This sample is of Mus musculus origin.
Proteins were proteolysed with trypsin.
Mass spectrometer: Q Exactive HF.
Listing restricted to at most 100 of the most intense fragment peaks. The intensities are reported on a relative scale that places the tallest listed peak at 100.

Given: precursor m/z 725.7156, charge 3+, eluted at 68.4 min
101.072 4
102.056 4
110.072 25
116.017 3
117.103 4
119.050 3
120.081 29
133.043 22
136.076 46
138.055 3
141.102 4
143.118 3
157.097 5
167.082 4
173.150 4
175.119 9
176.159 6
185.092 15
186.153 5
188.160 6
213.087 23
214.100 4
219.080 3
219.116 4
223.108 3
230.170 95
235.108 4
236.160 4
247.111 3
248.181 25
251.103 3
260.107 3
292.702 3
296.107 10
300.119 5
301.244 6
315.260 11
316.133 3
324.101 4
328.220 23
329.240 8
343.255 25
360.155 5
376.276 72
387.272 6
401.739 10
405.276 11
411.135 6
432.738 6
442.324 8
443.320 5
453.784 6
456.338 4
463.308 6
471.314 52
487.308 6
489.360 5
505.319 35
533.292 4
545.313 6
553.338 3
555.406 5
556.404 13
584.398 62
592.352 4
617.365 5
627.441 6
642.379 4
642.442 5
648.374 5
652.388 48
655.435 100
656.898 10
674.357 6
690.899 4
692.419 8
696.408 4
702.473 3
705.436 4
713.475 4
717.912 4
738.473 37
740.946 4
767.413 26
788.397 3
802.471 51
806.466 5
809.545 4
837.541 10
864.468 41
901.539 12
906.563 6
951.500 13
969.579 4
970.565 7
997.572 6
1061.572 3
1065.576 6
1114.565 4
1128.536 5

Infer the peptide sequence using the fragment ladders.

Charge 3+ and m/z 725.7156 put the neutral mass of the precursor at 2174.125 Da.

y series | from C-terminus | start H2O + H+ (19.018):
y1 376.276: +357.258 = K(+229.16)
y2 505.319: +129.043 = E
y3 652.388: +147.069 = F
y4 767.413: +115.025 = D
y5 864.468: +97.055 = P
y6 951.500: +87.032 = S
y7 1114.565: +163.065 = Y
Subtracting the last y ion from MH+: 1060.57 = a gap that this step does not resolve

For the b series, read from the N-terminus and start from a proton (1.007):
b1 343.255: +342.248 = L/I with the terminal +229.16
b2 471.314: +128.059 = Q
b3 584.398: +113.084 = L/I
b4 655.435: +71.037 = A
b5 802.471: +147.036 = M(+15.99)
b6 901.539: +99.068 = V
b7 1061.572: +160.033 = C(+57.02)

The peptide that matches is (+229.16)-IQLAM(+15.99)VC(+57.02)YSPDFEK(+229.16), with a calculated mass of 2174.116 Da. The steps do not tell L from I, so the letters chosen there are not shown by the ladders.

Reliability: 0.99
Assigned peaks: 101.072: imm Q, 102.056: imm E, 120.081: imm F, 133.043: imm C(cam), 136.076: imm Y, 157.097: int. SP-CO, 167.082: int. SP-H2O, 185.092: int. SP, 213.087: int. PD, 219.080: int. AM(+15.99), 219.116: int. M(+15.99)V-CO, 223.108: int. YS-CO, 230.170: tag ion, 247.111: int. M(+15.99)V, 251.103: int. YS, 260.107: int. VC(+57.02), 296.107: int. C(+57.02)Y-CO, 300.119: int. SPD, 315.260: a(1), 324.101: int. C(+57.02)Y, 343.255: b(1), 360.155: int. PDF, 376.276: y(1), 411.135: int. C(+57.02)YS, 432.738: y(5)++, 443.320: a(2), 471.314: b(2), 487.308: y(2)-H2O, 505.319: y(2), 556.404: a(3), 584.398: b(3), 627.441: a(4), 652.388: y(3), 655.435: b(4), 738.473: b(5)-CH4SO, 767.413: y(4), 802.471: b(5), 837.541: b(6)-CH4SO, 864.468: y(5), 901.539: b(6), 951.500: y(6), 997.572: b(7)-CH4SO, 1061.572: b(7), 1114.565: y(7)